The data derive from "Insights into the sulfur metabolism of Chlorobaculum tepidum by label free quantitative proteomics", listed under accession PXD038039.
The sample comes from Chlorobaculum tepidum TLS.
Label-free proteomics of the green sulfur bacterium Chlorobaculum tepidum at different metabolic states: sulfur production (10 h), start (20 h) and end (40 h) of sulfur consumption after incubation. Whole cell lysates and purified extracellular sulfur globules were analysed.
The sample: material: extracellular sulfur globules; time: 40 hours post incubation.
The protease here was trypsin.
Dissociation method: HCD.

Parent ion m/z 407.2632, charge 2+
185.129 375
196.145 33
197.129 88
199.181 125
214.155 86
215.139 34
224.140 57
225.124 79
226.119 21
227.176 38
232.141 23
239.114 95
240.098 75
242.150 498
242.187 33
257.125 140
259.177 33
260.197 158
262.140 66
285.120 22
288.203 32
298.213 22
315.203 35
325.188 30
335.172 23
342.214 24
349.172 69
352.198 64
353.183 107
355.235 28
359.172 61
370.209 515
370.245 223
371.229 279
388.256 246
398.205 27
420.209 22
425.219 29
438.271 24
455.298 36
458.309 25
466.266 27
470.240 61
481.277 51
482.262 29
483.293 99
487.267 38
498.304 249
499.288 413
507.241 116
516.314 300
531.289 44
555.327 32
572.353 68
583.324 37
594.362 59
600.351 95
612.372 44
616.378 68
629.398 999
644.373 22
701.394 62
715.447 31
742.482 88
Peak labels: b_2 185.129, int. LL-CO 199.181, int. LQ-CO 214.155, int. LL 227.176, int. LQ 242.150, y_2-H2O 242.187, int. QQ 257.125, y_2 260.197, b_3 298.213, y_5++ 315.203, int. LLQ 355.235, int. LQQ 370.209, y_3-H2O 370.245, y_3-NH3 371.229, y_3 388.256, int. LLQQ 483.293, y_4-H2O 498.304, y_4-NH3 499.288, y_4 516.314, y_5-NH3 612.372, y_5 629.398, y_6 742.482
Sequence: ALLQQLK
Chance of being right: 0.99
Mods: none
Elemental formula: C37H68N10O10
Calculated mass: 812.5120 Da
Mass error: -0.2 ppm
Share of listed intensity explained: 71%
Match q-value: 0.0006
Taxon: Chlorobaculum tepidum
Precursor neutral mass: 812.512 Da
Residues whose order the peaks leave open: L6-K7